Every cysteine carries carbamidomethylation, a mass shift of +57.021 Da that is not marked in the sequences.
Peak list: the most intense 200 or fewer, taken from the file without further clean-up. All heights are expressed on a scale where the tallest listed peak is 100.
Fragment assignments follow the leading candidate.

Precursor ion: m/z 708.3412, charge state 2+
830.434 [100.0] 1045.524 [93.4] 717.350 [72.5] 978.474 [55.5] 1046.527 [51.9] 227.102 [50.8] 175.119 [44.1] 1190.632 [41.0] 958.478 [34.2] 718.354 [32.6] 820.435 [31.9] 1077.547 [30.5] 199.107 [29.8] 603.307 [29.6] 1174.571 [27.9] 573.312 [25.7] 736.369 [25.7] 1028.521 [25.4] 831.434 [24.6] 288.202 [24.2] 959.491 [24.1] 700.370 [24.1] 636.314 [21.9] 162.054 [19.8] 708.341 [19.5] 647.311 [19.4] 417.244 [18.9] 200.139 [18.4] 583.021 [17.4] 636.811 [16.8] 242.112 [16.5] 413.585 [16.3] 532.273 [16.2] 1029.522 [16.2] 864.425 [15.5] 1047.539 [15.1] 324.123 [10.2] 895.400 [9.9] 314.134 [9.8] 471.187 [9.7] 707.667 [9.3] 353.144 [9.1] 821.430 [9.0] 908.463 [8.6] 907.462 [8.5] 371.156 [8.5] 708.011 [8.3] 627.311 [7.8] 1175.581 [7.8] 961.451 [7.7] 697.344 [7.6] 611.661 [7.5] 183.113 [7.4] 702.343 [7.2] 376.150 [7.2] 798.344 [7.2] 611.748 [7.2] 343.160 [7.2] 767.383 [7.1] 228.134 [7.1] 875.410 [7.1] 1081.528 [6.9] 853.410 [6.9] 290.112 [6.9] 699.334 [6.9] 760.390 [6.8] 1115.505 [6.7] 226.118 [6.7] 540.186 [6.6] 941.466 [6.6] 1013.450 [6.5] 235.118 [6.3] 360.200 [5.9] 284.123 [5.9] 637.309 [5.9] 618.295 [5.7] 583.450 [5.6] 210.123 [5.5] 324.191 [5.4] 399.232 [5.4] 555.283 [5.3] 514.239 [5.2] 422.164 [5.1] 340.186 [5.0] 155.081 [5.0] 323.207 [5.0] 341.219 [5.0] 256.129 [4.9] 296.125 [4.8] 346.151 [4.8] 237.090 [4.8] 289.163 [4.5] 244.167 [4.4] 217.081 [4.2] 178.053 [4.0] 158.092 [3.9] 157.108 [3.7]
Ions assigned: 175.119 = y1, 288.202 = y2, 417.244 = y3, 532.273 = y4, 603.307 = y5, 717.350 = y6, 830.434 = y7, 1045.524 = y9, 1174.571 = y10, 636.314 = y11 2+, 242.112 = b3, 371.156 = b4, 699.334 = b7, 157.108 = y1-H2O, 158.092 = y1-NH3, 399.232 = y3-H2O, 941.466 = y8-NH3, 627.311 = y11-H2O 2+, 353.144 = b4-H2O, 343.160 = a4, 708.341 = prec 2+, 155.081 = int(GP), 199.107 = int(PE-CO), 200.139 = int(LN-CO), 217.081 = int(ES), 227.102 = int(PE), 228.134 = int(LN), 284.123 = int(GPE), 296.125 = int(PES-H2O), 314.134 = int(PES), 636.811 = y11 2+ 13C, 637.309 = y11 2+ 13C2, 718.354 = y6 13C, 831.434 = y7 13C, 1046.527 = y9 13C, 1047.539 = y9 13C2, 1175.581 = y10 13C
Matches:
1. SGPESQLNADELR [0.99]
PTMs: none
Formula: C57H94N18O24
Precursor mass error: -0.7 ppm
Explained intensity: 54%
Bond coverage: 10 of 12
Source protein: Growth/differentiation factor 15 (Gdf15, Q9Z0J7)
Observed mass: 1414.668 Da
Order not fixed by the main ion series: S1-G2, S5-Q6

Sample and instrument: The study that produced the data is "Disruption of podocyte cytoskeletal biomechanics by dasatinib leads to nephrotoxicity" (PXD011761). The sample analysed here came from Mus musculus. Recorded for this sample: strain: conditionally immortalized mouse podocyte line; material: differentiated podocytes (cultured cells); treatment: dasatinib; dose: 2 µM; time: 1 h treatment; extract: phosphotyrosine immunoprecipitation, in-gel trypsin digest. Digestion protease: trypsin. The mass spectrometer was Q Exactive.